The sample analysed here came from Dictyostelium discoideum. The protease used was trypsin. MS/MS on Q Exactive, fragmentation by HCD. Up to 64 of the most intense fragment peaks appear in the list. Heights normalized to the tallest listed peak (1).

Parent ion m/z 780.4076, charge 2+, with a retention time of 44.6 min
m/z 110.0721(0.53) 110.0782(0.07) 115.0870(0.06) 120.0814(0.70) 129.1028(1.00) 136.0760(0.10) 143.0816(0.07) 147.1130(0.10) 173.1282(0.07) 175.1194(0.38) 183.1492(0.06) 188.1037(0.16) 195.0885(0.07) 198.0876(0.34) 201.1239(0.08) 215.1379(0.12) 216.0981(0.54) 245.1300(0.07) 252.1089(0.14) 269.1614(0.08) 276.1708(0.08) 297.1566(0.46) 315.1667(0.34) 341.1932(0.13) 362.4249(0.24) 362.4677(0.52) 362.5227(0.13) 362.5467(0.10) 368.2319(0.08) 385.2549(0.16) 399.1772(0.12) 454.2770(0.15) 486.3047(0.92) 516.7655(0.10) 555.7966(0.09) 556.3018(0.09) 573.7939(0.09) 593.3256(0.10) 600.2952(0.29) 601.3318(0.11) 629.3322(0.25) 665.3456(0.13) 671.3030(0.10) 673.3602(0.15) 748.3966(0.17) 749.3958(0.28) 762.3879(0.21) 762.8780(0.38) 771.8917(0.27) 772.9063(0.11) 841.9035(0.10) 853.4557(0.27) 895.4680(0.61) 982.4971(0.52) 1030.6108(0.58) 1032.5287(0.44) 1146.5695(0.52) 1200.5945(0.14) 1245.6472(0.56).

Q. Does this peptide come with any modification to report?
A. Nope.

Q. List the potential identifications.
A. NTVVNHFFDTPIR
How sure: very strong
Close rivals: none

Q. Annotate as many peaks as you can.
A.
y1	175.1194
y3	385.2549
y4	486.3047
y5	601.3318
y6	748.3966
y7	895.4680
y8	1032.5287
y8++	516.7655
y9	1146.5695
y9++	573.7939
y10	1245.6472
b2	216.0981
b3	315.1667
y3-NH3	368.2319
b2-H2O	198.0876
b3-H2O	297.1566
a2	188.1037
precursor-NH3++	771.8917
int(TV-CO)	173.1282
int(TV)	201.1239
int(NH)	252.1089
int(NHF)	399.1772
immonium H	110.0721
immonium F	120.0814

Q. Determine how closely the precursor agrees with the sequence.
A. The calculated value is m/z 780.4019, and the resulting error is +7.3 ppm.